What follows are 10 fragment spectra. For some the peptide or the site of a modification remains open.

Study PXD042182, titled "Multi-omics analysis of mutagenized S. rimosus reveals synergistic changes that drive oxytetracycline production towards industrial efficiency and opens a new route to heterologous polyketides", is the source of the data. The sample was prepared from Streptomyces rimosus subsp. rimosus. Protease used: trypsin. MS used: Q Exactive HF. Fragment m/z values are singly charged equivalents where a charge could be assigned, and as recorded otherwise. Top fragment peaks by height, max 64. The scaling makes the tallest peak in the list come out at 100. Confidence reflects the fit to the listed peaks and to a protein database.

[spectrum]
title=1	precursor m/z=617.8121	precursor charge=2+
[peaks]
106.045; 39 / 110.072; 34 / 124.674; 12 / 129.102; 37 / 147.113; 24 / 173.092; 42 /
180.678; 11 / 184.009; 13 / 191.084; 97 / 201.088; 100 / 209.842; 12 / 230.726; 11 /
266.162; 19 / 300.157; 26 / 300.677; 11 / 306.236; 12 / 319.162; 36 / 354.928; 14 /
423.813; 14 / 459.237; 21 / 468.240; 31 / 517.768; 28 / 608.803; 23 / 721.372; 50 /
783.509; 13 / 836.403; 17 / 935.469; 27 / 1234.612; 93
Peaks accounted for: no assignments
Matches: no confident match

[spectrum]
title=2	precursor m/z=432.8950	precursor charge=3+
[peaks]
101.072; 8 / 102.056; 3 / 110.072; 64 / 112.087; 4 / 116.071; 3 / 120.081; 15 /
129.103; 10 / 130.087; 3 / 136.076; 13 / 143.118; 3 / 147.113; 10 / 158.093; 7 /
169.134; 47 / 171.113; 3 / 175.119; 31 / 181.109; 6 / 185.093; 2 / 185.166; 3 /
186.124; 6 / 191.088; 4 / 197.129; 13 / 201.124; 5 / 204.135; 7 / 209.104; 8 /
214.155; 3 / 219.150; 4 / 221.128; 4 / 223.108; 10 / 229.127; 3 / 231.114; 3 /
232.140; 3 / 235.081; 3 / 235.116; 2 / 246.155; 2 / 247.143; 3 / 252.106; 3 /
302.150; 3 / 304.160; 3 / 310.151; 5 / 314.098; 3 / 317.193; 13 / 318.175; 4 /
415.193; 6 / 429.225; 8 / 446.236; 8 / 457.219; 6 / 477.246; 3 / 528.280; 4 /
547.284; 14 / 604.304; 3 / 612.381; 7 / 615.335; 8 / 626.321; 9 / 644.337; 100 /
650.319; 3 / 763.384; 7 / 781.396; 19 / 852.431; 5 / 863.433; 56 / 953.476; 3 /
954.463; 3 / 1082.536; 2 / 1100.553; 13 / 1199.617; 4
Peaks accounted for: no assignments
Matches: none found

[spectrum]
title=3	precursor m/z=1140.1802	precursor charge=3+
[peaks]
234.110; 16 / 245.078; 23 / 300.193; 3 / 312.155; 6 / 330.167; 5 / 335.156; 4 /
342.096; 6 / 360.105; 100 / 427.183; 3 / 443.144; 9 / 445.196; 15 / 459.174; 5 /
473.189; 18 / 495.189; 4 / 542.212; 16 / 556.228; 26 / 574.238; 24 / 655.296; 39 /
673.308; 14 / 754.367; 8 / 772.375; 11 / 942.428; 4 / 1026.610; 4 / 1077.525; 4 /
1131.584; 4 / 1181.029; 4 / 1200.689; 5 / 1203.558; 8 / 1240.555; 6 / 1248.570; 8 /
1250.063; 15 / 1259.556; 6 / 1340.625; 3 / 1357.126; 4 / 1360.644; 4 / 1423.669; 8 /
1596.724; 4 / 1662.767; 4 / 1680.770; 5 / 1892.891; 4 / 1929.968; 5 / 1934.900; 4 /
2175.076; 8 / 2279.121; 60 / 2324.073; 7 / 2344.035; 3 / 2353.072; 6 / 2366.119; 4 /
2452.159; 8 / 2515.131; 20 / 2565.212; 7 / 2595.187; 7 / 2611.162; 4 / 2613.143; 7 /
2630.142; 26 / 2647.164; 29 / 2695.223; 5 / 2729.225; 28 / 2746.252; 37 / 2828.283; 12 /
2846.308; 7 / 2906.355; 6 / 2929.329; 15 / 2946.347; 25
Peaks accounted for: no assignments
Matches: no peptide assigned

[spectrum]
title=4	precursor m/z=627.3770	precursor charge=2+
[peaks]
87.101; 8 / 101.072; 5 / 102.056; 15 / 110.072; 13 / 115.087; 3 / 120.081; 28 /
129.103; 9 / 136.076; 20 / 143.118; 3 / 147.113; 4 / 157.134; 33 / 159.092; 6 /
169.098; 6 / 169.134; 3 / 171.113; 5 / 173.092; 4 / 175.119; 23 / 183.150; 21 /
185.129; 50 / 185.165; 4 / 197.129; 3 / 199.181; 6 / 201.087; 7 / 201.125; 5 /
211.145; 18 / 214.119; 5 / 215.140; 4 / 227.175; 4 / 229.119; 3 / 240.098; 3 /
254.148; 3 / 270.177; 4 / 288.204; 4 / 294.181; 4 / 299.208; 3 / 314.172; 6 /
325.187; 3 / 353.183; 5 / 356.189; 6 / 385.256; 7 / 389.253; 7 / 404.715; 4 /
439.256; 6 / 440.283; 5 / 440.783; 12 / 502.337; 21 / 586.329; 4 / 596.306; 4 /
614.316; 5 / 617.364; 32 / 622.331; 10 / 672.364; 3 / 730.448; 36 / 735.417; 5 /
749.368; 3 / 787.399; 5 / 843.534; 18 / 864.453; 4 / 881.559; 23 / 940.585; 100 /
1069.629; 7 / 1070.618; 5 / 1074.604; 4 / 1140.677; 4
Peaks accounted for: no assignments
Matches: no confident match

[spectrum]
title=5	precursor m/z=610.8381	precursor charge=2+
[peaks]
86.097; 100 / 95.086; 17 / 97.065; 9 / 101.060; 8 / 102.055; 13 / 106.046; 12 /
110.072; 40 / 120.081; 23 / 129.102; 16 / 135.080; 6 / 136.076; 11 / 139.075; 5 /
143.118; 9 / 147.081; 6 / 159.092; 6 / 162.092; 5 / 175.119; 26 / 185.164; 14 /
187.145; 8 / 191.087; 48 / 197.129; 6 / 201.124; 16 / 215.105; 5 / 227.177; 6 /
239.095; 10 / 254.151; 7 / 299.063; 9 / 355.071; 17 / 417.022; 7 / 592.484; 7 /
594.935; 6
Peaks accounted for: no assignments
Matches: unassigned

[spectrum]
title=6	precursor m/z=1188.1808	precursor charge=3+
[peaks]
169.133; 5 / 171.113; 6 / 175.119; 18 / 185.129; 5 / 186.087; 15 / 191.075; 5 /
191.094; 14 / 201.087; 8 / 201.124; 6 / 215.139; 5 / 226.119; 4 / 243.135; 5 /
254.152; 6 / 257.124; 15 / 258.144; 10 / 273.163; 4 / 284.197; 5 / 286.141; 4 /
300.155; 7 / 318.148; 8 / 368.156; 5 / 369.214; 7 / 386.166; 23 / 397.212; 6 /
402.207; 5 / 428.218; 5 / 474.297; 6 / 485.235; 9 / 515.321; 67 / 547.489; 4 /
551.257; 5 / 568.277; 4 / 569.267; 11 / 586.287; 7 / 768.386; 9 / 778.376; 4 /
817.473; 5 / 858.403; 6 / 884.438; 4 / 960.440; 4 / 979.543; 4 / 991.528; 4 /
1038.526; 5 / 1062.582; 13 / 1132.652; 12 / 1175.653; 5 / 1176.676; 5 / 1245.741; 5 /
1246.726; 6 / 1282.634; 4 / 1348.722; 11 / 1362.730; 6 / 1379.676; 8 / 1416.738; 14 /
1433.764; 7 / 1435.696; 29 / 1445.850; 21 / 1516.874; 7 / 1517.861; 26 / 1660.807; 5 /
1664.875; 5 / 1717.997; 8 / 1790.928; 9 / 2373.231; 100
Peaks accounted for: no assignments
Matches: not identified

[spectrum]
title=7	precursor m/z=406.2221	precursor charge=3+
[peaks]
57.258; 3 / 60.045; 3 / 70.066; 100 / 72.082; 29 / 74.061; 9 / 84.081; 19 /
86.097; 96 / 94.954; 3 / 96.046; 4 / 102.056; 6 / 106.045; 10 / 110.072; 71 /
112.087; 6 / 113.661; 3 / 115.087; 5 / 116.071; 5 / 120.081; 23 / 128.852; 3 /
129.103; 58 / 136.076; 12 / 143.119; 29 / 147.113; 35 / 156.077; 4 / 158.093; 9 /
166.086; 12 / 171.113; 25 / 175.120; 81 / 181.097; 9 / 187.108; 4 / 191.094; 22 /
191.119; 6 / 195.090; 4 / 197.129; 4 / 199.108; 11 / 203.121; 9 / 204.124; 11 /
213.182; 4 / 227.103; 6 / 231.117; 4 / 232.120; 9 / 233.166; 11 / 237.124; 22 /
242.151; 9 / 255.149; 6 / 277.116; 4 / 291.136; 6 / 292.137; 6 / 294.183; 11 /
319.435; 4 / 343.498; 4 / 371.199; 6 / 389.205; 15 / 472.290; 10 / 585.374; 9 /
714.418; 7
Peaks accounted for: no assignments
Matches: unknown

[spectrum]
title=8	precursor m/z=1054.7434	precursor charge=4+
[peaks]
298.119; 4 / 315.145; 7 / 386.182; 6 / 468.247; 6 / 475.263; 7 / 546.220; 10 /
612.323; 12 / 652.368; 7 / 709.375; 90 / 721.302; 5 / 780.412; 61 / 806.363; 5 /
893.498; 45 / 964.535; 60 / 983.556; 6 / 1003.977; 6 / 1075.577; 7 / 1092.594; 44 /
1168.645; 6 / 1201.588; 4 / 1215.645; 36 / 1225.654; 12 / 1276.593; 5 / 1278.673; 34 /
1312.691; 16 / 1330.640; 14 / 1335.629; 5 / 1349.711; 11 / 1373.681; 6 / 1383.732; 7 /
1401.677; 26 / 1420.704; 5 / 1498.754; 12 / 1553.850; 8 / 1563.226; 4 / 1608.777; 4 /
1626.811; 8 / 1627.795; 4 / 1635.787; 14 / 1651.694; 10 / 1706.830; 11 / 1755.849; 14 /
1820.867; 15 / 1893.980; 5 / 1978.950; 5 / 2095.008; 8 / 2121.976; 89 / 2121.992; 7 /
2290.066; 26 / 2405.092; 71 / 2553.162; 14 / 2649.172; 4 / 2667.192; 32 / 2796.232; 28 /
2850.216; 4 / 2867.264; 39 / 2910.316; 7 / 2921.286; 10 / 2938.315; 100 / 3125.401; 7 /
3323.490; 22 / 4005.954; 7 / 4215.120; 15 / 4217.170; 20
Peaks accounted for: y(4) 475.263, y(5) +H 612.323, y(6) +P 709.375, y(7) +A 780.412, y(8) +I 893.498, y(9) +A 964.535, y(10) +Q 1092.594, y(11) +W 1278.673, y(12) +A 1349.711, y(19) 2095.008, b(7) 806.363, b(11) 1330.640, b(12) +A 1401.677, b(14) +PH 1635.787, b(15) +A 1706.830, b(16) +N 1820.867, b(17)(2+) +W 1003.977, b(18) +D 2121.976, b(20) +PA 2290.066, b(21) +D 2405.092, b(22)(2+) +F 1276.593, b(23) +D 2667.192, b(24) +E 2796.232, b(25) +A 2867.264, b(26) +A 2938.315, b(29) +WQA 3323.490, y(10)-NH3 1075.577, b(23)-H2O 2649.172, b(26)-NH3 2921.286, a(12) 1373.681, a(26) 2910.316, internal WQ 315.145, internal AWQ 386.182, internal PADFD 546.220, internal PHANWD 721.302
Matches:
1. AFAEAC(cam)RPWLQAPHANWDPADFDEAAWQAIAPHAQTR	confident, 99%
Elemental formula: C190H267N55O54S | Error: -2.7 ppm | Order not shown by the fragments: A1-R7, P8-Q11, P13-H14, P19-A20, A34-R37

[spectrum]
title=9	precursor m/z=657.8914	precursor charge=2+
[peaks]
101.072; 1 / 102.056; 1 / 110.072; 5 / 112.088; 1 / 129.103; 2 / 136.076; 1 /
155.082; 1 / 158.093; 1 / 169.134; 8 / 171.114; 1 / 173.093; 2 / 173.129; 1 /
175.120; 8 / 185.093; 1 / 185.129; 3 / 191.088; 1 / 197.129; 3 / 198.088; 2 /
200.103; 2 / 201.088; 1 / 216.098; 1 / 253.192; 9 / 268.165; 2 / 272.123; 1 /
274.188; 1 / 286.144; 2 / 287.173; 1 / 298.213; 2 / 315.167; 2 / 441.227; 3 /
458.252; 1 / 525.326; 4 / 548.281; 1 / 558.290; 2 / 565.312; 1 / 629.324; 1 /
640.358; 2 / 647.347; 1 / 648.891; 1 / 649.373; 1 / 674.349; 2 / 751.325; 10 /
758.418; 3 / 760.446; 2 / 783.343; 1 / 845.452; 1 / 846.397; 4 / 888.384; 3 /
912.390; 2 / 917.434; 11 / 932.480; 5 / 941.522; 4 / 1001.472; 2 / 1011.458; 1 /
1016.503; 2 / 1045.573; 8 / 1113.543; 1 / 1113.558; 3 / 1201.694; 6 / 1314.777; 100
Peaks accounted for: no assignments
Matches: unidentified

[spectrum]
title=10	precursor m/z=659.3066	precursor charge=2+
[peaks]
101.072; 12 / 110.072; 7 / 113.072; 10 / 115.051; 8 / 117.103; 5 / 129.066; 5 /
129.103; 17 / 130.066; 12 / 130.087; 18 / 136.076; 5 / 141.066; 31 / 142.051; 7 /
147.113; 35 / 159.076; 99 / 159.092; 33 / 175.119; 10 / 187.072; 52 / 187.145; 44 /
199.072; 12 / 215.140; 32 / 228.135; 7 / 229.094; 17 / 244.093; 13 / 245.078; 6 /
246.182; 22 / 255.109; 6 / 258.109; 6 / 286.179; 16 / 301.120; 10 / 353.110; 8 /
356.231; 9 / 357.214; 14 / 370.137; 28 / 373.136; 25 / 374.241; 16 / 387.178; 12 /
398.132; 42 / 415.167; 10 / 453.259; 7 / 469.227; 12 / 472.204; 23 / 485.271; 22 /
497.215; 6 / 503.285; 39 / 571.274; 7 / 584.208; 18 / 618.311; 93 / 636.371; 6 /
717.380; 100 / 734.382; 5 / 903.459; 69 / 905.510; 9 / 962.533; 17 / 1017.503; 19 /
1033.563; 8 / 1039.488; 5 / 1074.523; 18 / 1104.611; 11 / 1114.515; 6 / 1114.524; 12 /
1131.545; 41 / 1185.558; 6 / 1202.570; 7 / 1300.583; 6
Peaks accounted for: no assignments
Matches: no reliable match